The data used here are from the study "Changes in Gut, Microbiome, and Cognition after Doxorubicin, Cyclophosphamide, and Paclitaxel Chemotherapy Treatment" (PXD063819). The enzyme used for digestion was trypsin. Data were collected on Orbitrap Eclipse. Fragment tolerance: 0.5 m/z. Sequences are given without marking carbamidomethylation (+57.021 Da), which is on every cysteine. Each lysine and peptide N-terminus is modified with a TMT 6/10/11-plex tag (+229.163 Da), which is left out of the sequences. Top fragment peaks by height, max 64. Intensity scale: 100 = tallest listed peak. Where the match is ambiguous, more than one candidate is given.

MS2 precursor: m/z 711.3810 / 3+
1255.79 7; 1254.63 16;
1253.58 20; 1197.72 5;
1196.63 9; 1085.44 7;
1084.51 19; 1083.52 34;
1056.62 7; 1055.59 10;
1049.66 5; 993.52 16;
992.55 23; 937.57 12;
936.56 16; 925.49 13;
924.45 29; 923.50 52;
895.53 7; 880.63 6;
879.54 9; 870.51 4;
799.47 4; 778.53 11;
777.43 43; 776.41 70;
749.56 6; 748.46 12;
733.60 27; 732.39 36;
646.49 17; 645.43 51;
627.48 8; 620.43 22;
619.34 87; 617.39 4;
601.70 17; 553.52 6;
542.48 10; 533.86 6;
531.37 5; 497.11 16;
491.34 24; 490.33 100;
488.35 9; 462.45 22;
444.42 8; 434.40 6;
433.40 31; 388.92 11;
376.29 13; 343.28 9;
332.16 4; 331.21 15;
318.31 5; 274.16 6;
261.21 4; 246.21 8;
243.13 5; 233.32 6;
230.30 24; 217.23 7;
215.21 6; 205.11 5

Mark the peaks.
217.23  y2²⁺
343.28  b1
376.29  y1
388.92  b5²⁺
433.40  y2
434.40  y2 13C
444.42  b2
462.45  b6²⁺
490.33  y3
491.34  y3 13C
531.37  b3
542.48  b7²⁺
617.39  a4
619.34  y4
620.43  y4 13C
645.43  b4
646.49  b4 13C
732.39  y5
748.46  a5 or b11-H2O²⁺
776.41  b5
777.43  b5 13C
879.54  y6
880.63  y6 13C
923.50  b6
924.45  b6 13C
936.56  y7
937.57  y7 13C
1049.66  y8
1083.52  b7
1084.51  b7 13C
1196.63  b8
1197.72  b8 13C
1253.58  b9
1254.63  b9 13C

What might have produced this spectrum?
  ITSNMFCLGFLEGGK - 99%

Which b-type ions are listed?
b1, b2, b3, b4, b5, b6, b7, b8 and b9.